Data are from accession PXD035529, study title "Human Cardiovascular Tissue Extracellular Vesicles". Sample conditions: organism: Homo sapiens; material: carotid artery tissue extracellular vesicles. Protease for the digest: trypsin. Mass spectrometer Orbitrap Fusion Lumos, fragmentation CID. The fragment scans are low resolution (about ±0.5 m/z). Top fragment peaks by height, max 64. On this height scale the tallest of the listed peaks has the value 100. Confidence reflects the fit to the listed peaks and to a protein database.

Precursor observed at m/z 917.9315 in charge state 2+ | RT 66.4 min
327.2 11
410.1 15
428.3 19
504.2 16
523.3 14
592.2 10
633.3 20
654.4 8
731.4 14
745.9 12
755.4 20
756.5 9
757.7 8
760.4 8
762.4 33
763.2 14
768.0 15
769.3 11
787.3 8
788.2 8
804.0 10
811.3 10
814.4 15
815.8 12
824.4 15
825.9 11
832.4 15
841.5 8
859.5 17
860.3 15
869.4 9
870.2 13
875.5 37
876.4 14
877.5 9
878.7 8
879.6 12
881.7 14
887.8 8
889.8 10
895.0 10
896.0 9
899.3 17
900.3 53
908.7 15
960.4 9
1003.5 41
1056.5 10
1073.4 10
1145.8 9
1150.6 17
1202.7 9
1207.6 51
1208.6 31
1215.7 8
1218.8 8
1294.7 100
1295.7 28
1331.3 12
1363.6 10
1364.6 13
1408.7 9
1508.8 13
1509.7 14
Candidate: YM[+31.9898]TISGFQIEETIDR
Confidence: 90%
Modifications: dioxidation on M2; Theoretical neutral mass: 1833.8455 Da; Precursor error: +1.6 ppm; Bond coverage: 9 of 14; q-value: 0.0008; Organism: Homo sapiens; Order not shown by the fragments: Y1-M2, T3-I4, T12-R15
Peak labels: [(504.2, "y4"), (633.3, "y5"), (762.4, "y6"), (875.5, "y7"), (1003.5, "y8"), (1150.6, "y9"), (1207.6, "y10"), (1294.7, "y11"), (1508.8, "y13"), (327.2, "b2"), (832.4, "b7"), (960.4, "b8"), (1073.4, "b9"), (1202.7, "b10"), (410.1, "b3-H2O"), (523.3, "b4-H2O"), (814.4, "b7-H2O"), (1056.5, "b9-NH3"), (763.2, "y6 isotope"), (876.4, "y7 isotope"), (1208.6, "y10 isotope"), (1295.7, "y11 isotope"), (1509.7, "y13 isotope")]